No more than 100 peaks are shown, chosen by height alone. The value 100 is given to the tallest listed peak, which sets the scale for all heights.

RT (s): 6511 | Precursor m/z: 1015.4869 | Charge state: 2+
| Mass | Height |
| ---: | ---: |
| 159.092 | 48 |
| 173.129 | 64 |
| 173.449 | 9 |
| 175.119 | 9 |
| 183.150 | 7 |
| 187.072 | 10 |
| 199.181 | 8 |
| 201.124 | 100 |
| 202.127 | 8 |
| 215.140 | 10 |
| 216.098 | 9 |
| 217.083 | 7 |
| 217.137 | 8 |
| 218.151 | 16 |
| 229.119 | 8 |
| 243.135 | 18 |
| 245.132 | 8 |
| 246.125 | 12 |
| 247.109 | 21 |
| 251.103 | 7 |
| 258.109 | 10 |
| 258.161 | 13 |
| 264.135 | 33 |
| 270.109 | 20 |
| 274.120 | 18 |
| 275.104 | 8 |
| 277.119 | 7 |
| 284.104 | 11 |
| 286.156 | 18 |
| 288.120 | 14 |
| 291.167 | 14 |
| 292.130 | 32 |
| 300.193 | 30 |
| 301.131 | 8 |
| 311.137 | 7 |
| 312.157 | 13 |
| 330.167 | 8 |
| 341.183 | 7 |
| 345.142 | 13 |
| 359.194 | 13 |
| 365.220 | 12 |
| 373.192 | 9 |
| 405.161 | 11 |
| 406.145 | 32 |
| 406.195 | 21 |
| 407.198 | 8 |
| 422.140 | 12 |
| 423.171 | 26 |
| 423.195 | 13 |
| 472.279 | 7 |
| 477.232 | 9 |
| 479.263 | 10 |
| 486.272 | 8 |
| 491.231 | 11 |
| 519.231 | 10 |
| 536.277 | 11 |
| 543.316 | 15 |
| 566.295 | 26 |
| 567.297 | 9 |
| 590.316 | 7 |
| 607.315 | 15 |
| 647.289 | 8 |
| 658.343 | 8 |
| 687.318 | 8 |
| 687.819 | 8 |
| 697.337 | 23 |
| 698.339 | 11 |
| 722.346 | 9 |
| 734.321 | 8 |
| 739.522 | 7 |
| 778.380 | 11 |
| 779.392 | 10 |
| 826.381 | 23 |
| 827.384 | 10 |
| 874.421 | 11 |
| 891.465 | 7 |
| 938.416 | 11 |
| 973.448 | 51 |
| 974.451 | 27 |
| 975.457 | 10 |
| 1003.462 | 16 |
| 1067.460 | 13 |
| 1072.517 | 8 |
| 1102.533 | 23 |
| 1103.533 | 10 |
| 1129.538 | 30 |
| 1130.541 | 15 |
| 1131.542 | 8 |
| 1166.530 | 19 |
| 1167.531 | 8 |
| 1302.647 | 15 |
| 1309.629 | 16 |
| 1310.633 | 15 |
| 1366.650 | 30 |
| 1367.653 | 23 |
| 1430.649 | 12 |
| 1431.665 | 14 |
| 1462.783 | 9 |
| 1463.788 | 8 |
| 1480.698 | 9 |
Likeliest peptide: TVVWNGPM[Oxidation]GVFEMSNFAK [90%]
Modified residues: oxidation on M8
Molecular formula: C92H136N22O26S2
Monoisotopic mass: 2028.9438 Da
Mass error: +7.6 ppm
Protein match: Phosphoglycerate kinase (pgk, Q8RFN7)
Position in protein: 316-333
Species: Fusobacterium nucleatum
Observed mass: 2028.959 Da
Order taken from the database: T1-V2, P7-M8, A17-K18
Assignments:
y2	218.15
y3	365.22
y4	479.26
y5	566.30
y6	697.34
y7	826.38
y8	973.45
y9	1072.52
y10	1129.54
y12++	687.32
y13	1430.65
b2	201.12
b3	300.19
b4	486.27
y12-CH4SO	1309.63
y14-CH4SO	1480.70
a2	173.13
imm. W	159.09
b2 iso1	202.13
y5 iso1	567.30
y12++ iso1	687.82
y6 iso1	698.34
y7 iso1	827.38
y8 iso1	974.45
y8 iso2	975.46
y10 iso1	1130.54
y10 iso2	1131.54
y12-CH4SO iso1	1310.63
Looks chimeric with: QYMLESIVETDDALM[Oxidation]EK [z=2] - b2 292.13, b3 423.17, y3 423.20, y4 536.28, y5 607.32, y6 722.35, y8 938.42, y9 1067.46, y10 1166.53, y12 1366.65

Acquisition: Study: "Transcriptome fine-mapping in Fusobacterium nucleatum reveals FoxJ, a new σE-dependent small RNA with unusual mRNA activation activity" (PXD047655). The sample comes from Fusobacterium nucleatum subsp. nucleatum ATCC 23726. Sample conditions: strain: ATCC 23726; material: cells; genome: NZ_CP028109.1. The proteins had been digested by trypsin. Acquisition details: instrument Orbitrap Fusion, fragmentation HCD.